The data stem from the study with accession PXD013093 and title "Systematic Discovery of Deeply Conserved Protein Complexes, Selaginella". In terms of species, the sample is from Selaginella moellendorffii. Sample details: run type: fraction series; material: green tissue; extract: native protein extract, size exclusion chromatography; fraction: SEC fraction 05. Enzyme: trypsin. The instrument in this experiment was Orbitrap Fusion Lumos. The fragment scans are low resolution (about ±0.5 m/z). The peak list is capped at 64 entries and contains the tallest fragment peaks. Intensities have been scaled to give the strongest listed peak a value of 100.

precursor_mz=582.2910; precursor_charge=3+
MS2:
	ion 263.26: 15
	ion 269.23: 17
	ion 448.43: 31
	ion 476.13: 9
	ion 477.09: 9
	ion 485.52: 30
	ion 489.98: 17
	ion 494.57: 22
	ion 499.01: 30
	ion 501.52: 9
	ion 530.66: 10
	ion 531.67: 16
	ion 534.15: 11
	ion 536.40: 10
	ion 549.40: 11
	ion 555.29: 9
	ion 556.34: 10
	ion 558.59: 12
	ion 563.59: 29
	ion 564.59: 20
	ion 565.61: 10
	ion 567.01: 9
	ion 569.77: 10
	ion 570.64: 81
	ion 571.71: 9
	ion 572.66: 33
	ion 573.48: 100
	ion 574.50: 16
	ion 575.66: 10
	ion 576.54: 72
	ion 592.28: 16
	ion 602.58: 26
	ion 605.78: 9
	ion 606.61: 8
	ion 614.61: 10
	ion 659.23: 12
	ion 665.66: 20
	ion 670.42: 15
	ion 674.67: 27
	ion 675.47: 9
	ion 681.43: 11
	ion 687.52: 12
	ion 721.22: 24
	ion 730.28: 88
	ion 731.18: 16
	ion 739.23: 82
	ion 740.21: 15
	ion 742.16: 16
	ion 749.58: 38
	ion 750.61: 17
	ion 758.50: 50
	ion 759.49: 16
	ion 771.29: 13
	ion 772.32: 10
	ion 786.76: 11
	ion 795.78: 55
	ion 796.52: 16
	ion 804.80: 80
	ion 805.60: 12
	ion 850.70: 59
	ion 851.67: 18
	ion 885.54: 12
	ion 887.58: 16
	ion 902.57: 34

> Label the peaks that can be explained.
{"y4": 501.52, "y5": 602.58, "y6": 749.58, "y7": 850.70, "y8(2+)": 494.57, "y12(2+)": 674.67, "y13(2+)": 739.23, "y14(2+)": 804.80, "b2": 269.23, "b7": 758.50, "b8(2+)": 448.43, "b9(2+)": 499.01, "b10-H2O(2+) or y10-H2O(2+)": 563.59, "y10(2+) or b10(2+)": 572.66, "p-H2O(3+)": 576.54, "y6 isotope": 750.61, "b7 isotope": 759.49, "y7 isotope": 851.67}

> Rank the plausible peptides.
- HMEGFGVHTFTLVNR | almost certain